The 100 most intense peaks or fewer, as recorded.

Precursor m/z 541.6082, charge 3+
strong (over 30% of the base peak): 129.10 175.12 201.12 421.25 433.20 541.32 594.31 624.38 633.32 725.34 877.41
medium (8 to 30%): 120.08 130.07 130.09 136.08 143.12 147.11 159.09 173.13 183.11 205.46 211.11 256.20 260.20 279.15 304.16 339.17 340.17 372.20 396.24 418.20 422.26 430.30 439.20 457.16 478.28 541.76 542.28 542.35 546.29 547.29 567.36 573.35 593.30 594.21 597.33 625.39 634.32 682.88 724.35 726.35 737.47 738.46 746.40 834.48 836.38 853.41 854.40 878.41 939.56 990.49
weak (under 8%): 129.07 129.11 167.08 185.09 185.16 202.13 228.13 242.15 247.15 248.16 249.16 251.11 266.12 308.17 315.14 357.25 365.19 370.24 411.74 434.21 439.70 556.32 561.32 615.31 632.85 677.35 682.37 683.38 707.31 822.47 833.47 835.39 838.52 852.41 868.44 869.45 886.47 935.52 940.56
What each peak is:
129.11	imm(R)
143.12	a_1+
175.12	y_1+
256.20	a_2+
304.16	y_2+
308.17	b_5-H2O++
365.19	y_6-NH3++
421.25	b_3+
422.26	b_3+ 13C
433.20	y_3+
434.21	y_3+ 13C
439.20	b_7++
439.70	b_7++ 13C
457.16	int. PDED
546.29	y_4+
547.29	y_4+ 13C
615.31	y_5-H2O+
633.32	y_5+
634.32	y_5+ 13C
746.40	y_6+
877.41	b_7+
878.41	b_7+ 13C
990.49	b_8+
Sequence: (cam)-LIHPDEDISLEER (likely)

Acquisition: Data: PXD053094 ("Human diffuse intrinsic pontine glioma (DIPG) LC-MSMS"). Sample organism: Homo sapiens. Sample details: material: anti-Flag immunoprecipitate from whole-cell lysate; extract: Flag affinity pull-down, SDS-PAGE gel bands. For digestion, trypsin was used. Instrument and fragmentation method: Q Exactive HF, HCD.